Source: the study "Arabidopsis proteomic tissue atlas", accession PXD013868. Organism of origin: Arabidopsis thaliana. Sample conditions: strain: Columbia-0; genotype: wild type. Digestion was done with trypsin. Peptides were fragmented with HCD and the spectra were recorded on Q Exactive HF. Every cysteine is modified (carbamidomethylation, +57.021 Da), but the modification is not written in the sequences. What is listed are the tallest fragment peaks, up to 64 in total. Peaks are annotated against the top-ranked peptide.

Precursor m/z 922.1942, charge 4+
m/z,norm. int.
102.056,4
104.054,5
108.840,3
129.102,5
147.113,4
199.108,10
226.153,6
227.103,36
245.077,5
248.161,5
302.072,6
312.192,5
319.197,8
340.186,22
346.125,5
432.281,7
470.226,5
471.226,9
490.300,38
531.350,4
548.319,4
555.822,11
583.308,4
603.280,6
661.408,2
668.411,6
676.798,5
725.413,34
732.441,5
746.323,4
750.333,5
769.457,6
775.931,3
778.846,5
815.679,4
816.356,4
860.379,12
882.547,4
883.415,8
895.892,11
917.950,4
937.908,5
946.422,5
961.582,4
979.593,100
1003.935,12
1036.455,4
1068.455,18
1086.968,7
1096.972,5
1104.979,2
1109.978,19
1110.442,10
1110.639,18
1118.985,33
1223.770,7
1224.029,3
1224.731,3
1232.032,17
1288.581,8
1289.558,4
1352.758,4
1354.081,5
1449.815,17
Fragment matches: immonium E (102.056), immonium M (104.054), y1-H2O (129.102), y1 (147.113), internal TP (199.108), b2 (226.153), b4-NH3++ (227.103), internal ED (245.077), y2 (248.161), internal PLT (312.192), y3 (319.197), internal PEL (340.186), internal TDE (346.125), y4 (432.281), b4 (470.226), internal PELM (471.226), y9++ (490.300), y5 (531.350), internal PLTHV (548.319), y10++ (555.822), b5 (583.308), b12++ (603.280), internal PLTHVL (661.408), y6 (668.411), b13++ (676.798), y13++ (725.413), b21+++ (746.323), b14++ (750.333), y7 (769.457), y14++ (775.931), b15++ (778.846), b16++ (860.379), y8 (882.547), b9 (883.415), b17++ (895.892), precursor-NH3++++ (917.950), b18-NH3++ (937.908), b18++ (946.422), y9-H2O (961.582), y9 (979.593), b19++ (1003.935), b20++ (1068.455), b21-H2O++ (1109.978), y10 (1110.639), b21++ (1118.985), b23++ (1232.032), b24++ (1288.581), y12 (1352.758), b25++ (1354.081), y13 (1449.815)
Call: KPEDIGAGDQGHM(ox)FGYATDETPELMPLTHVLATK
Estimated confidence: 90%
Runners-up: KPEEVGAGDQGHM(ox)FGYATDETPELMPLTHVLATK, 5%
Modifications: oxidation on M13; Calculated mass: 3684.7440 Da; Explained intensity: 90%; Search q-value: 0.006; Source protein: S-adenosylmethionine synthase 3 (METK3, Q9SJL8); Organism: Arabidopsis thaliana; Observed mass: 3684.748 Da